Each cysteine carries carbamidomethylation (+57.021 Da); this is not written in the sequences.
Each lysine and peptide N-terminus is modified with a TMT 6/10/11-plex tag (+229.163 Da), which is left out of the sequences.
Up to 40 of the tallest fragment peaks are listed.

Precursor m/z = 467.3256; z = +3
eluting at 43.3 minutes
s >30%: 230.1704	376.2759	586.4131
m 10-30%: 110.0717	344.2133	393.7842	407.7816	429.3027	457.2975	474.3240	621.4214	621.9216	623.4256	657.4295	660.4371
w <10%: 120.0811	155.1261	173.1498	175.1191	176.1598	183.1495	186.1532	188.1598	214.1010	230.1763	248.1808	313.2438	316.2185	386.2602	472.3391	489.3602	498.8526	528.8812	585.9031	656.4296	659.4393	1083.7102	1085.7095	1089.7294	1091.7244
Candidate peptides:
1. GGLPKLK [70%]
2. GGLKPLK [20%]
Observed mass: 1398.955 Da
Fragment ions, assuming the first: y1 (376.2759) | y2 (489.3602) | y4^2+ (472.3391) | y5^2+ (528.8812) | b2 (344.2133) | b3 (457.2975) | a2 (316.2185) | a3 (429.3027) | whole tag (230.1704)

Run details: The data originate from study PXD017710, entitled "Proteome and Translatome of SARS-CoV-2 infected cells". Species: Homo sapiens. The protease here was trypsin. Acquisition details: instrument Q Exactive HF, fragmentation HCD.